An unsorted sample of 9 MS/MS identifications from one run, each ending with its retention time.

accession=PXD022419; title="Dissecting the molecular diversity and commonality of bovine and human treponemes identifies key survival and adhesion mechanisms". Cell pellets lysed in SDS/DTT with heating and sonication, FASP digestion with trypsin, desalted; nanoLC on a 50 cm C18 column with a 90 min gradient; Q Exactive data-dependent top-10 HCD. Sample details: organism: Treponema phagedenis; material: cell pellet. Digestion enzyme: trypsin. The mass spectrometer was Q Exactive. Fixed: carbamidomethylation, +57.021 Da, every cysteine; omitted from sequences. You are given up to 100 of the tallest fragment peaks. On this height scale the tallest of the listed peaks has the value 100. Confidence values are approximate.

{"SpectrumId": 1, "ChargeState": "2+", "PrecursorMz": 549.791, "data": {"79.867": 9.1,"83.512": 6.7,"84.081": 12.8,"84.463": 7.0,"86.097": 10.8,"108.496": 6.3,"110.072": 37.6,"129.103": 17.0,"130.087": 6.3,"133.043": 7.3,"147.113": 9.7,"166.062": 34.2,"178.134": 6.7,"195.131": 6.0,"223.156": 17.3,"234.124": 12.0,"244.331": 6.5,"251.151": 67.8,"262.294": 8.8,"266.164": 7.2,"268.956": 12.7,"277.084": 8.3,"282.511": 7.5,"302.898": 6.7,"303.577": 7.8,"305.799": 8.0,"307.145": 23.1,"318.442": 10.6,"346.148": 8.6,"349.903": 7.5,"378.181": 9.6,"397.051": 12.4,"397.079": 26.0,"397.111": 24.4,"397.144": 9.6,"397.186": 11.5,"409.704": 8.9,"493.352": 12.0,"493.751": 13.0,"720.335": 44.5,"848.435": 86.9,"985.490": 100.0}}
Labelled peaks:
147.113 y_1 +K
307.145 y_2 +C
378.181 y_3 +A
720.335 y_6 +NDL
848.435 y_7 +K
985.490 y_8 +H
251.151 b_2 +LH
129.103 y_1-H2O
130.087 y_1-NH3
223.156 a_2
266.164 int HK
84.081 Imm-K-NH3
86.097 Imm-L/I
110.072 Imm-H
133.043 Imm-C(cam)
Interpretation: LHKNDLACK, 0.99
Retention time: 14.0 min

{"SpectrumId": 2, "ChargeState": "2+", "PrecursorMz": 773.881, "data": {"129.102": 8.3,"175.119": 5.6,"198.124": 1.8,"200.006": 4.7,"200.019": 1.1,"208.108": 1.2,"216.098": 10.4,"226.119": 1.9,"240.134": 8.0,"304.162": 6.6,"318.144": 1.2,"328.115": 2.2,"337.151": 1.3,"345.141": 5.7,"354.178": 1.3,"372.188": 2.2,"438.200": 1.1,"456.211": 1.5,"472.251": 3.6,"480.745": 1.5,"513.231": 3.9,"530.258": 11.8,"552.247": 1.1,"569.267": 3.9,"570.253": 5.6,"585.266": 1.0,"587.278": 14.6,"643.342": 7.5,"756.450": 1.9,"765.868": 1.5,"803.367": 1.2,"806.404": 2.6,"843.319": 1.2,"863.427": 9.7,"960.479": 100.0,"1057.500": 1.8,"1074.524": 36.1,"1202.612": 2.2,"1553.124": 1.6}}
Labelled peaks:
175.119 y_1 +R
304.162 y_2 +E
530.258 y_4 +PE
643.342 y_5 +L
806.404 y_6 +Y
863.427 y_7 +G
960.479 y_8 +P
480.745 y_8^2+
1074.524 y_9 +N
1202.612 y_10 +K
216.098 b_2 +TN
345.141 b_3 +E
587.278 b_5 +KN
513.231 y_4-NH3
1057.500 y_9-NH3
328.115 b_3-NH3
456.211 b_4-NH3
569.267 b_5-H2O
570.253 b_5-NH3
318.144 int PGY
354.178 int NEK-H2O
372.188 int NEK
Interpretation: TNEKNPGYLPEER, 0.99
Retention time: 27.9 min

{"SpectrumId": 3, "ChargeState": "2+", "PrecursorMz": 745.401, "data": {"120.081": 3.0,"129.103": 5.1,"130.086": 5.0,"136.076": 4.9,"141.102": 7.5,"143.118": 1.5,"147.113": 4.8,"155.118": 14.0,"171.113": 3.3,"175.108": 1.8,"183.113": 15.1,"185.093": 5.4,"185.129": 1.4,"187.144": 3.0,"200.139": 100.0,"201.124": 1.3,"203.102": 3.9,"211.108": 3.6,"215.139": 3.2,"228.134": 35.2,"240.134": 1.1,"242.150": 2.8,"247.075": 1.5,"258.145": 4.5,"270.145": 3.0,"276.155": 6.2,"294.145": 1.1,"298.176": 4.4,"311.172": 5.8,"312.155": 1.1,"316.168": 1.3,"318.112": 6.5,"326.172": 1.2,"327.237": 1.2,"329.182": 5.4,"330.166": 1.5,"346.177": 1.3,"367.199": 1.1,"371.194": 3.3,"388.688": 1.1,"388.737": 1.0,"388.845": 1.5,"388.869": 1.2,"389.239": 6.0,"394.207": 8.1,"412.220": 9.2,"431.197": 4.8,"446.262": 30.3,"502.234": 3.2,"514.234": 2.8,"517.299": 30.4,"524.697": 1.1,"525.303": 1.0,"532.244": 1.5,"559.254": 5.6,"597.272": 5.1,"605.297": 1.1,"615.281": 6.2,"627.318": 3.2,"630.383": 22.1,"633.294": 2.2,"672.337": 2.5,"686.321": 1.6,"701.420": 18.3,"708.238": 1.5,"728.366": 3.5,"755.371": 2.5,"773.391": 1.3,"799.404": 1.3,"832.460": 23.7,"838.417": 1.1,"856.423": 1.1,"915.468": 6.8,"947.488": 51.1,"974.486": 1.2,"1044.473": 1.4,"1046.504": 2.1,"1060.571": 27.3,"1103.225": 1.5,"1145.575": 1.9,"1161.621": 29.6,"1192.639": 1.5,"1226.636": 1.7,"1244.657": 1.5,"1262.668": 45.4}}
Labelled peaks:
147.113 y_1 +K
276.155 y_2 +E
389.239 y_3 +L
446.262 y_4 +G
517.299 y_5 +A
630.383 y_6 +L
701.420 y_7 +A
832.460 y_8 +M
947.488 y_9 +D
1060.571 y_10 +I
1161.621 y_11 +T
1262.668 y_12 +T
228.134 b_2 +NI
329.182 b_3 +T
129.103 y_1-H2O
130.086 y_1-NH3
258.145 y_2-H2O
1244.657 y_12-H2O
211.108 b_2-NH3
311.172 b_3-H2O
312.155 b_3-NH3
412.220 b_4-H2O
525.303 b_5-H2O
200.139 a_2
143.118 int GL-CO
171.113 int GL
175.108 int TT-CO
185.093 int TT-H2O
185.129 int AL
187.144 int IT-CO
203.102 int TT
215.139 int IT
242.150 int LAG
247.075 int DM
316.168 int MAL
318.112 int DMA
330.166 int TID
371.194 int AGLE
431.197 int IDMA
Interpretation: NITTIDMALAGLEK, 0.99
Probably mixed in: TPFVMPQSLWER/2 at m/z 745.88, with b_3 346.177, y_7 915.468, y_8 1046.504, y_9 1145.575
Retention time: 66.4 min

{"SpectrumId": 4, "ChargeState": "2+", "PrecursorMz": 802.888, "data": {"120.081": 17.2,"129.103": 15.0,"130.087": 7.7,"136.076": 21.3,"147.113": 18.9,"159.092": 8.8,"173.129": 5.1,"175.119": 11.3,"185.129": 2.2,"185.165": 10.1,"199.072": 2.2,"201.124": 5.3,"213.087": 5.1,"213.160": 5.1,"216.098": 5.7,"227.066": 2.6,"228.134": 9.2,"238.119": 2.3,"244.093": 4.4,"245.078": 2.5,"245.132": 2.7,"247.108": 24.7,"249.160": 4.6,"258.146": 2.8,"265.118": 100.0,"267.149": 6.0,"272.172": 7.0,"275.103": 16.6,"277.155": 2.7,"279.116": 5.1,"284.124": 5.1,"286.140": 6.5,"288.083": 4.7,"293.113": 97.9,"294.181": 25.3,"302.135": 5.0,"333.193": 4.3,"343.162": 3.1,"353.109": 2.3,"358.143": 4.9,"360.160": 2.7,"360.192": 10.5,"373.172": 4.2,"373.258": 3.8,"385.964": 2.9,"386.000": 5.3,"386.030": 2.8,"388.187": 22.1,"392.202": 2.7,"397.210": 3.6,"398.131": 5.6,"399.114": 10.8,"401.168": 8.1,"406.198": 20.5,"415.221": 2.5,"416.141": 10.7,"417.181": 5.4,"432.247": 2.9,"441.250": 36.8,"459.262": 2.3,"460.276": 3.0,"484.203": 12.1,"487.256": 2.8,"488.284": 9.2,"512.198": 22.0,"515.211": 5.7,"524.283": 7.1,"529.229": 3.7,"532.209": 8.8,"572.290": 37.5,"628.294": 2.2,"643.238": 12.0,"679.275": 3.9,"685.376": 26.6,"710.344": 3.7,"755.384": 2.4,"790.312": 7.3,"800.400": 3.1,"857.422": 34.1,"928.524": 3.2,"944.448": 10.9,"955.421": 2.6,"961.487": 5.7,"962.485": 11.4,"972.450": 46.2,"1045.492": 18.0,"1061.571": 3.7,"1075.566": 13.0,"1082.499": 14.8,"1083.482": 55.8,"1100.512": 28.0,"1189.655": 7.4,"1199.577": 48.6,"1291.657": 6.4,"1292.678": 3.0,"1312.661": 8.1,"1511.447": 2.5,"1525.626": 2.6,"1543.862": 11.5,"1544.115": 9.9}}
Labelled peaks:
147.113 y_1 +K
294.181 y_2 +F
441.250 y_3 +F
572.290 y_4 +M
685.376 y_5 +I
800.400 y_6 +D
857.422 y_7 +G
972.450 y_8 +D
1100.512 y_9 +Q
1199.577 y_10 +V
1312.661 y_11 +I
293.113 b_2 +EY
406.198 b_3 +I
129.103 y_1-H2O
130.087 y_1-NH3
277.155 y_2-NH3
955.421 y_8-NH3
1082.499 y_9-H2O
1083.482 y_9-NH3
275.103 b_2-H2O
388.187 b_3-H2O
487.256 b_4-H2O
265.118 a_2
185.165 int IV-CO
213.160 int IV
216.098 int QD-CO
228.134 int VQ
244.093 int QD
245.132 int IM
279.116 int MF
286.140 int GDI
288.083 int DGD
343.162 int VQD
360.160 int DIM
392.202 int IMF
401.168 int DGDI
416.141 int QDGD
417.181 int GDIM
120.081 Imm-F
136.076 Imm-Y
Interpretation: EYIVQDGDIMFFK, 0.99
Probably mixed in: EDEWTSFADYVSR/2 at m/z 802.85, with y_1 175.119, b_2 245.078, y_4 524.283, y_6 710.344, y_8 944.448, y_9 1045.492
Retention time: 67.3 min

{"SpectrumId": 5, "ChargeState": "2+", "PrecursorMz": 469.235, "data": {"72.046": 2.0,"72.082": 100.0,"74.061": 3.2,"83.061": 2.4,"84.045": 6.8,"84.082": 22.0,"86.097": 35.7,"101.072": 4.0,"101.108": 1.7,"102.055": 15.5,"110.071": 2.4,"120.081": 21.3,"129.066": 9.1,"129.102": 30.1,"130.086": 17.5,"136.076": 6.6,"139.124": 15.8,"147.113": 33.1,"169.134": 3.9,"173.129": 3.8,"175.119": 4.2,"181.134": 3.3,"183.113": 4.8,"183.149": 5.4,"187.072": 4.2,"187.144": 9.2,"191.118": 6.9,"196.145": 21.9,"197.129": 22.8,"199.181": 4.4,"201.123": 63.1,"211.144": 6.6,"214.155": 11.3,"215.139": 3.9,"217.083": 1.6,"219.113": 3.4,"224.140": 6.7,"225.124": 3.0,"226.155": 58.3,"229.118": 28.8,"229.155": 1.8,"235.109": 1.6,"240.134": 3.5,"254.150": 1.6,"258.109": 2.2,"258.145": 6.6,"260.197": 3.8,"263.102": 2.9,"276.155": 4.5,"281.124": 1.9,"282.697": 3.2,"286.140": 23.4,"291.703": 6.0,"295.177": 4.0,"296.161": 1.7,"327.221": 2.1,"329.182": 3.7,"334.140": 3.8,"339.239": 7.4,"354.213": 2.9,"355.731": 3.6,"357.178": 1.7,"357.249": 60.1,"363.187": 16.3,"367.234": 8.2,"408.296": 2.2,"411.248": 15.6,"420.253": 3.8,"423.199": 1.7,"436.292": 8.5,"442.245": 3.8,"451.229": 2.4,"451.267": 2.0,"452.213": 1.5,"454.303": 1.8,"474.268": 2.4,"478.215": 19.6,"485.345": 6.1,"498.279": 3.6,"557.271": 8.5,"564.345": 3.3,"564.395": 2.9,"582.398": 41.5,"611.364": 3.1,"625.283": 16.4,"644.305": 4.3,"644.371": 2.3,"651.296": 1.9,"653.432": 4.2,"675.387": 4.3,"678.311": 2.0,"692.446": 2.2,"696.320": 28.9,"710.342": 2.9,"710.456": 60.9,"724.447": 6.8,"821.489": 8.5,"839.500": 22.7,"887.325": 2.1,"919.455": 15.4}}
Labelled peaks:
147.113 y_1 +K
276.155 y_2 +E
363.187 y_3 +S
478.215 y_4 +D
625.283 y_5 +F
696.320 y_6 +A
129.102 y_1-H2O
130.086 y_1-NH3
258.145 y_2-H2O
678.311 y_6-H2O
224.140 b_2-H2O
225.124 b_2-NH3
295.177 b_3-H2O
296.161 b_3-NH3
442.245 b_4-H2O
557.271 b_5-H2O
644.305 b_6-H2O
101.072 a_1
214.155 a_2
334.140 int AFD
84.045 Imm-E-H2O
84.082 Imm-K-NH3
86.097 Imm-L/I
101.108 Imm-K
102.055 Imm-E
120.081 Imm-F
Interpretation: QIAFDSEK, 0.99
Retention time: 30.4 min

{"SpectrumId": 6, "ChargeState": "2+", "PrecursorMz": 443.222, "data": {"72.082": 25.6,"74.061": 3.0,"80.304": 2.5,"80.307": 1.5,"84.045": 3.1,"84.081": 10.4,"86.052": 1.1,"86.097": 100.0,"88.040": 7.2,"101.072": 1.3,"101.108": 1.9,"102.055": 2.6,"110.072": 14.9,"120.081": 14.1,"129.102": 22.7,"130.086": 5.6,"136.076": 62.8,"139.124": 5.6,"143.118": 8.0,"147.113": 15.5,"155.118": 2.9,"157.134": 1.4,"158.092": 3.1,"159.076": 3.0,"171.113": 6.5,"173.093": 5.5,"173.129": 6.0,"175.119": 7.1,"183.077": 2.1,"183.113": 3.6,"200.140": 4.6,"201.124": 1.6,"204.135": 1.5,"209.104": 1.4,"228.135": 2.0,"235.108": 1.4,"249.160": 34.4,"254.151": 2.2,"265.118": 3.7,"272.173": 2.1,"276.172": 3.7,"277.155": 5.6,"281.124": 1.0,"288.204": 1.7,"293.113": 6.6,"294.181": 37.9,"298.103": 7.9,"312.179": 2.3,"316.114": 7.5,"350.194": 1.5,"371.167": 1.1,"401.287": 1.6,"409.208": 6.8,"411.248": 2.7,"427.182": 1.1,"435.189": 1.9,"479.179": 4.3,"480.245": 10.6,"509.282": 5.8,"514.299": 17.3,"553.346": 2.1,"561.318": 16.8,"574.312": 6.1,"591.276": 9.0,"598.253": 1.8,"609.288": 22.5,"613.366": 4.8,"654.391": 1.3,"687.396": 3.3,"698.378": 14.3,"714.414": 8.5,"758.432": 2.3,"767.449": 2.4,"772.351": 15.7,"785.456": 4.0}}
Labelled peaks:
147.113 y_1 +K
204.135 y_2 +G
480.245 y_4 +FE
609.288 y_5 +E
772.351 y_6 +Y
277.155 b_2 +IY
129.102 y_1-H2O
130.086 y_1-NH3
591.276 y_5-H2O
249.160 a_2
265.118 int YE-CO
293.113 int YE
84.045 Imm-E-H2O
84.081 Imm-K-NH3
86.097 Imm-L/I
101.108 Imm-K
102.055 Imm-E
120.081 Imm-F
136.076 Imm-Y
Interpretation: IYEFEGK, 0.85
Retention time: 36.4 min

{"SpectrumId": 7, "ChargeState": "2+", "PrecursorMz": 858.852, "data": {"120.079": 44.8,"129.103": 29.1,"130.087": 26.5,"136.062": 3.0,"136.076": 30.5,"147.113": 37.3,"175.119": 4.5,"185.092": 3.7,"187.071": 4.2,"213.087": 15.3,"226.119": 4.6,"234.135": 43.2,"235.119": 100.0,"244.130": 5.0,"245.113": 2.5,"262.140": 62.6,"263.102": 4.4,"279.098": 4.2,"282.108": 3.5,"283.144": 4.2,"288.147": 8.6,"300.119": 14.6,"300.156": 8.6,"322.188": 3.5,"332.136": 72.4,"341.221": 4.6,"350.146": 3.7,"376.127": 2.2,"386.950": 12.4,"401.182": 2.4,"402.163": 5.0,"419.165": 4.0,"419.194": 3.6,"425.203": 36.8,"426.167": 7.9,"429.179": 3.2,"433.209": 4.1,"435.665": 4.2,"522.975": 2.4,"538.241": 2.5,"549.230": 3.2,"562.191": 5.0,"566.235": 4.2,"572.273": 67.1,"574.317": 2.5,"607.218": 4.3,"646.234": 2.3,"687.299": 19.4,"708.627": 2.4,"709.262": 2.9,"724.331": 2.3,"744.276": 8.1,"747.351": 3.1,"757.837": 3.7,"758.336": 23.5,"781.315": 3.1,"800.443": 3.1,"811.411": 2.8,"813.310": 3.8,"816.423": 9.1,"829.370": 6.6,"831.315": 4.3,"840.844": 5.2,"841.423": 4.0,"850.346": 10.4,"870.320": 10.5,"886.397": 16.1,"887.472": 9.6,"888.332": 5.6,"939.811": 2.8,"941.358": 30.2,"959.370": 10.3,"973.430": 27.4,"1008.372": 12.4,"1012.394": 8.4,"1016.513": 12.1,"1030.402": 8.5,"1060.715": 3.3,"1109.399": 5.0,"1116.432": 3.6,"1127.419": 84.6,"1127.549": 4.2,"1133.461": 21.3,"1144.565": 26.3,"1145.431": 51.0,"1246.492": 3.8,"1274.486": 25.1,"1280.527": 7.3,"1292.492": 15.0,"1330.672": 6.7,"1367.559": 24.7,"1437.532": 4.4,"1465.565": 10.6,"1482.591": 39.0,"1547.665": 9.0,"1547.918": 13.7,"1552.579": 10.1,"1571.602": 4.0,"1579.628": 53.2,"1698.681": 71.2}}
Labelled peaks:
147.113 y_1 +K
262.140 y_2 +D
425.203 y_3 +Y
572.273 y_4 +F
687.299 y_5 +D
758.336 y_6 +A
829.370 y_7 +A
886.397 y_8 +G
973.430 y_9 +S
1133.461 y_10 +C
1280.527 y_11 +F
1367.559 y_12 +S
1482.591 y_13 +D
1579.628 y_14 +P
235.119 b_2 +HP
350.146 b_3 +D
744.276 b_6 +SFC
831.315 b_7 +S
888.332 b_8 +G
959.370 b_9 +A
1030.402 b_10 +A
1145.431 b_11 +D
1292.492 b_12 +F
129.103 y_1-H2O
130.087 y_1-NH3
244.130 y_2-H2O
245.113 y_2-NH3
1116.432 y_10-NH3
1465.565 y_13-NH3
781.315 y_14-H2O^2+
332.136 b_3-H2O
419.165 b_4-H2O
566.235 b_5-H2O
870.320 b_8-H2O
435.665 b_8-H2O^2+
941.358 b_9-H2O
1012.394 b_10-H2O
1127.419 b_11-H2O
1274.486 b_12-H2O
1552.579 b_14-H2O
850.346 prec-NH3^2+
185.092 int PD-CO
187.071 int AD
213.087 int PD
263.102 int DF
279.098 int YD
282.108 int PDS-H2O
300.119 int PDS
376.127 int CSGA
426.167 int DFY
607.218 int PDSFC
120.079 Imm-F
136.076 Imm-Y
Interpretation: HPDSFCSGAADFYDK, 0.99
Retention time: 41.0 min

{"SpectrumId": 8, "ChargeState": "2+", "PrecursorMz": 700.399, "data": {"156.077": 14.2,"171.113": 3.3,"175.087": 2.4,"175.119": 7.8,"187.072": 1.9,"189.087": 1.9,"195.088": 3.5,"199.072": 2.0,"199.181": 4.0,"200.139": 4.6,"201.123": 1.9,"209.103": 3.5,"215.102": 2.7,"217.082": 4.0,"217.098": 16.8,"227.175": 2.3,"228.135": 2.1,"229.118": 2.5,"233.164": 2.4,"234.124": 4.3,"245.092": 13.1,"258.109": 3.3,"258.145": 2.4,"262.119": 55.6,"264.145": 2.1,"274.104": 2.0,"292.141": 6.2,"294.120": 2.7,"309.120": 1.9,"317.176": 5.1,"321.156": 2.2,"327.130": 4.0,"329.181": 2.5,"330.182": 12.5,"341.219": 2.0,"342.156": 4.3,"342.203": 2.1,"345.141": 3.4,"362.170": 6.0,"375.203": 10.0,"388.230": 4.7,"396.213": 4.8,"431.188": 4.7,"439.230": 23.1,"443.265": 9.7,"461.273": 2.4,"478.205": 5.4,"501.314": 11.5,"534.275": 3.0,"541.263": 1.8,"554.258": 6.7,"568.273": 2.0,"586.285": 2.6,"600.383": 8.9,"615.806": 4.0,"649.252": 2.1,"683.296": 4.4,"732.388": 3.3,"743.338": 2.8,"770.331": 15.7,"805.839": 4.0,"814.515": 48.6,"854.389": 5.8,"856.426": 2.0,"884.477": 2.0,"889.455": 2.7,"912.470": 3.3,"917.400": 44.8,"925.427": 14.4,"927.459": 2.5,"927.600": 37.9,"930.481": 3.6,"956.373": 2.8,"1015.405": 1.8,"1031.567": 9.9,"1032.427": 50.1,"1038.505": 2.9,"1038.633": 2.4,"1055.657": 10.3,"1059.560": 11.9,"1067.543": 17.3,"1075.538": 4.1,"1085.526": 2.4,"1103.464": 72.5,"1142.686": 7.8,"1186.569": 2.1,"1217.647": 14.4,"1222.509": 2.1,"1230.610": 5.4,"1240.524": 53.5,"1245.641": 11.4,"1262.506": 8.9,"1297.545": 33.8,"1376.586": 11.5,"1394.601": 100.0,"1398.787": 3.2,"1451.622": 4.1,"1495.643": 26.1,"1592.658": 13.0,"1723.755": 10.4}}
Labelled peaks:
175.119 y_1 +R
388.230 y_3 +VN
501.314 y_4 +I
600.383 y_5 +V
814.515 y_7 +IT
927.600 y_8 +L
1055.657 y_9 +Q
1142.686 y_10 +S
258.109 b_3 +AGE
345.141 b_4 +S
586.285 b_6 +QL
1038.633 y_9-NH3
327.130 b_4-H2O
568.273 b_6-H2O
Interpretation: AGESQLITVIVNR, 0.99
Probably mixed in: FNLLDTPGHADFSEDTYR/3 at m/z 699.99, with b_2 262.119, b_3 375.203, y_3 439.230, y_4 554.258, y_5 683.296, y_6 770.331, y_7 917.400, y_8 1032.427, y_9 1103.464, y_10 1240.524, y_11 1297.545, y_12 1394.601, y_13 1495.643, y_15 1723.755
Retention time: 56.1 min

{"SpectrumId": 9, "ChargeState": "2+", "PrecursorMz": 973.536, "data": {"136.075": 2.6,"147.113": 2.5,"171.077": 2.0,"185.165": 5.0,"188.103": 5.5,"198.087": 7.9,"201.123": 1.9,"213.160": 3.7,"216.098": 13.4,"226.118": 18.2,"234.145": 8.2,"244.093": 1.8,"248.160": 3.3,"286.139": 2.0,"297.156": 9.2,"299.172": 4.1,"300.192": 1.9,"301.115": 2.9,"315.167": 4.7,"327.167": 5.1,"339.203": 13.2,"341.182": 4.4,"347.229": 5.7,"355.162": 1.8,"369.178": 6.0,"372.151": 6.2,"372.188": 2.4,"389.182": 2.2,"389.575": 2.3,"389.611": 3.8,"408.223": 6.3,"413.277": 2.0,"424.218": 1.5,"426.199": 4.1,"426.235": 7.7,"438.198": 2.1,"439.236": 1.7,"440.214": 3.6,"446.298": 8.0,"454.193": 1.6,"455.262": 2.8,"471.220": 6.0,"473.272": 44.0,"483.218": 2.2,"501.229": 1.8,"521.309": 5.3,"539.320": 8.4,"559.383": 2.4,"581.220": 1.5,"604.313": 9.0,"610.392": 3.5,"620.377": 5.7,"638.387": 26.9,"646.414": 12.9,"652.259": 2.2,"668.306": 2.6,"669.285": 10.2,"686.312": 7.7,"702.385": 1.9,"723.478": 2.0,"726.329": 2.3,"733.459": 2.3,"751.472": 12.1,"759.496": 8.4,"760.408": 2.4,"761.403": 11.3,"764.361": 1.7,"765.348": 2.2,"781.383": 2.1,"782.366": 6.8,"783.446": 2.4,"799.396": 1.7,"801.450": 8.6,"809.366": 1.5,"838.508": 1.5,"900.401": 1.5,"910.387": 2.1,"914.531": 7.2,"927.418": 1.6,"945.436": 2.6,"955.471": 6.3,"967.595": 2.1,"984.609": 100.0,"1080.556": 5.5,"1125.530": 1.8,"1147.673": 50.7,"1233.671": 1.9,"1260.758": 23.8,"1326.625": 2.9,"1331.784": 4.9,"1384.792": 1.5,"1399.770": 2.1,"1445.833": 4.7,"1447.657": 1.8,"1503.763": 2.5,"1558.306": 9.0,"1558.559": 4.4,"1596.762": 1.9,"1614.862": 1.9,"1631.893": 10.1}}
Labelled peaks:
147.113 y_1 +K
234.145 y_2 +S
347.229 y_3 +I
446.298 y_4 +V
559.383 y_5 +L
646.414 y_6 +S
759.496 y_7 +L
984.609 y_9 +PQ
1147.673 y_10 +Y
1260.758 y_11 +L
1331.784 y_12 +A
1445.833 y_13 +N
1631.893 y_15 +GE
216.098 b_2 +NT
315.167 b_3 +V
372.188 b_4 +G
501.229 b_5 +E
686.312 b_7 +NA
799.396 b_8 +L
1614.862 y_15-NH3
198.087 b_2-H2O
297.156 b_3-H2O
355.162 b_4-NH3
483.218 b_5-H2O
668.306 b_7-H2O
669.285 b_7-NH3
781.383 b_8-H2O
782.366 b_8-NH3
945.436 b_9-NH3
188.103 a_2
185.165 int LV-CO
201.123 int TV
213.160 int LV
226.118 int PQ
244.093 int EN
286.139 int VGE
299.172 int NAL
300.192 int SLV
301.115 int GEN
339.203 int PQL
372.151 int GENA
389.182 int YPQ
413.277 int LSLV
426.235 int PQLS
539.320 int PQLSL
638.387 int PQLSLV
136.075 Imm-Y
Interpretation: NTVGENALYPQLSLVISK, 0.99
Retention time: 65.9 min